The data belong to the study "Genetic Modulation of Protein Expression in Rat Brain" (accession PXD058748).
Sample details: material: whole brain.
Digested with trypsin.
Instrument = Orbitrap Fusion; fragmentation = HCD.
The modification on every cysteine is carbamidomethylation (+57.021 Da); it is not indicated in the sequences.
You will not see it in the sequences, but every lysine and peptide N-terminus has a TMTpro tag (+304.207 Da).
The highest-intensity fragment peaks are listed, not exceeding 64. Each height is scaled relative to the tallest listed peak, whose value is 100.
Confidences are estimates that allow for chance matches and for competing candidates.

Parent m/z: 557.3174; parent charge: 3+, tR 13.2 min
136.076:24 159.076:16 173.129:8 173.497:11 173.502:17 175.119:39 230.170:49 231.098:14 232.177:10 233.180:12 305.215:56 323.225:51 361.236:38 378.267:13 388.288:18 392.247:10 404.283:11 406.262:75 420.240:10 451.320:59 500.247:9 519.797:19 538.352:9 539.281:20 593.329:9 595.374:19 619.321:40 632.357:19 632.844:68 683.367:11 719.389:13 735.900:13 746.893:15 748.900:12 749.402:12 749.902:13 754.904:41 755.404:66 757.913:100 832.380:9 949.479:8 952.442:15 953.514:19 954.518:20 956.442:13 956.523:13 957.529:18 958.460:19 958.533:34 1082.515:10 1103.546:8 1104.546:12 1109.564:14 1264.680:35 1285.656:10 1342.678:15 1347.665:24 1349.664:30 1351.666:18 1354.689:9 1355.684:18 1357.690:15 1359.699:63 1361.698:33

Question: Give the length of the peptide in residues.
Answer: 9 residues in total.

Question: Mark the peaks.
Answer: 406.262 is b1; 632.844 is y8++; 451.320 is y1; 305.215 is whole tag; 361.236 is y3++; 1264.680 is y8; 632.357 is b3; 519.797 is y6++; 378.267 is a1; 719.389 is b4; 949.479 is b6

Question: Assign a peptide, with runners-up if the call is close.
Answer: TPESTENRK, probable, 95%

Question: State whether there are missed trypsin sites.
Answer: 1 skipped, after R8.

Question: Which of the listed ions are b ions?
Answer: b1, b3, b4 and b6.

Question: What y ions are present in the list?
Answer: y1, y3, y6 and y8.